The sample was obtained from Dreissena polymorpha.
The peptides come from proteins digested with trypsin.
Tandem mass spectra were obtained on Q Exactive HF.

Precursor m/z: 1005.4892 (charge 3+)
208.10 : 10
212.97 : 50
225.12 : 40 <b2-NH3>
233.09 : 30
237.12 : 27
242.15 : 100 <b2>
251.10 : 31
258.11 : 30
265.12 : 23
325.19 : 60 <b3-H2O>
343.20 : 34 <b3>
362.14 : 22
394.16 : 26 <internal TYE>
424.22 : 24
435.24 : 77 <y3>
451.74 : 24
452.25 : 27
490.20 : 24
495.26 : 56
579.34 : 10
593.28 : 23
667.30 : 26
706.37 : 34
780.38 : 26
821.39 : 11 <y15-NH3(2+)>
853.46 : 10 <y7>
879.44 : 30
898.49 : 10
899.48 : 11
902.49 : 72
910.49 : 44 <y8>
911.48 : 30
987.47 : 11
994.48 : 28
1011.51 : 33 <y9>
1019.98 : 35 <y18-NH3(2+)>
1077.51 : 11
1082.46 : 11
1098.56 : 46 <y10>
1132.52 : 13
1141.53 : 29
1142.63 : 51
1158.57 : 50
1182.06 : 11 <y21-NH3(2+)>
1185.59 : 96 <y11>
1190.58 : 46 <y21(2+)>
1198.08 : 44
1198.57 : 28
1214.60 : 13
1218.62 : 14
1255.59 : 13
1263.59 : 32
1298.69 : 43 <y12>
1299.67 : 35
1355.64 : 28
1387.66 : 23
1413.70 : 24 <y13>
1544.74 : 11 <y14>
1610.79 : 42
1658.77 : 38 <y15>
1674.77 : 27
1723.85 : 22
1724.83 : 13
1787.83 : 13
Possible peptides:
- LQTYEPLNM(+15.99)HINMDISSTGGTFLPYR, probability 0.90
- LQTYEPLNMHINM(+15.99)DISSTGGTFLPYR, probability 0.10
Too few site-determining ions to place the modification firmly.
Modifications: oxidation on M9 | Chemical formula: C133H204N34O42S2 | Mass error: +4.8 ppm | Explained intensity: 40% | Cleavages seen: 13 of 25 | From protein: beta-N-acetylhexosaminidase (DPMN_001001, A0A9D4MGY9) | Species: Dreissena polymorpha | Precursor neutral mass: 3013.446 Da | Residues the ladder does not order: L1-Q2, Y4-E5, P6-I11, G20-L23, P24-R26